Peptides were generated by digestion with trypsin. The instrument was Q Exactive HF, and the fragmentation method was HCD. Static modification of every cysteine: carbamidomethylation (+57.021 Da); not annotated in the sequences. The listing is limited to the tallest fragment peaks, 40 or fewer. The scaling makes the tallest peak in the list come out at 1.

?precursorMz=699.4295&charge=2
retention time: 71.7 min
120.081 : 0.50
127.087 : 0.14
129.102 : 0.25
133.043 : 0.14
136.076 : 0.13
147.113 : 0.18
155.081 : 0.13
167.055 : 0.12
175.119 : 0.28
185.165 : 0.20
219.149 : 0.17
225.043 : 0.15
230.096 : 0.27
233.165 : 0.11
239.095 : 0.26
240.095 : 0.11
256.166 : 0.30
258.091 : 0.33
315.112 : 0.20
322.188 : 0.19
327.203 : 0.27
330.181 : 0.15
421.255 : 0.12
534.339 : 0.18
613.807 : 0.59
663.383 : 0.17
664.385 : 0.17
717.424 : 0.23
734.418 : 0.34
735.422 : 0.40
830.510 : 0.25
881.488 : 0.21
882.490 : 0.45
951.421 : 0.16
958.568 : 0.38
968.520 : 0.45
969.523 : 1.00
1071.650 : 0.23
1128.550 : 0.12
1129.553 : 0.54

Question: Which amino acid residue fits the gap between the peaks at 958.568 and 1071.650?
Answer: The spacing comes out at 113.082. That corresponds to leucine or isoleucine (L/I), residue mass 113.084.

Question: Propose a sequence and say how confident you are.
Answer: AALALQITNLLTR (prob. 0.99)

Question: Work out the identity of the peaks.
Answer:
- y(1), 175.12
- y(6), 717.42
- y(7), 830.51
- y(8), 958.57
- y(9), 1071.65
- b(3), 256.17
- b(4), 327.20
Likely co-fragmented peptide: LGPCSFAELVFR, 2+, precursor 698.36. Ions: y(2) 322.19, y(3) 421.26, y(4) 534.34, y(5) 663.38, y(6) 734.42, y(7) 881.49, y(8) 968.52, y(9) 1128.55